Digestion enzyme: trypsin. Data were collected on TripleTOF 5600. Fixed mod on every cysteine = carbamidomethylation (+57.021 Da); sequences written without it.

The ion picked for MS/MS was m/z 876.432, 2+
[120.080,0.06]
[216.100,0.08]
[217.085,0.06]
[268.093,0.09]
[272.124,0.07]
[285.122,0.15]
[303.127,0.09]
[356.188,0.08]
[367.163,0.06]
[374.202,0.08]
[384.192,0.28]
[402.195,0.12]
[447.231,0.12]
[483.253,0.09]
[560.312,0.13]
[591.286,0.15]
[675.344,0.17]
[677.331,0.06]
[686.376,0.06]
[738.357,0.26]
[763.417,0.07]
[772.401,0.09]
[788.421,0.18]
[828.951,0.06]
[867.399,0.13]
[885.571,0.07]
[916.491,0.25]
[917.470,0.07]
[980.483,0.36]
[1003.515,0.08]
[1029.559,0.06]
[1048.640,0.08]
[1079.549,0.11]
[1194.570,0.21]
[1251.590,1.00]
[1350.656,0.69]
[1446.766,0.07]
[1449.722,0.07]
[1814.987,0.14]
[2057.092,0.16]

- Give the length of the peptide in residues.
  Residue count: 16.

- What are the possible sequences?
  SQSVVGDVLEFGNSWK (99%)

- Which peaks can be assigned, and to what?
  Imm-F at 120.080 | b2 at 216.100 | internal VGD at 272.124 | b3-H2O at 285.122 | b3 at 303.127 | a4 at 374.202 | b4-H2O at 384.192 | b4 at 402.195 | b5-H2O at 483.253 | y5 at 591.286 | y6 at 738.357 | y7 at 867.399 | y8 at 980.483 | y9 at 1079.549 | y10 at 1194.570 | y11 at 1251.590 | y12 at 1350.656 | y13 at 1449.722

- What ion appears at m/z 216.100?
  m/z 216.100 is labelled b2, which refers to the first 2 residues (SQ), charge 1+.

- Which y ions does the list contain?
  y5, y6, y7, y8, y9, y10, y11, y12 and y13.

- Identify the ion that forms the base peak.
  For m/z 1251.590, the assignment is y11: the last 11 residues (GDVLEFGNSWK), charge 1+.

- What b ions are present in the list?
  b2, b3 and b4.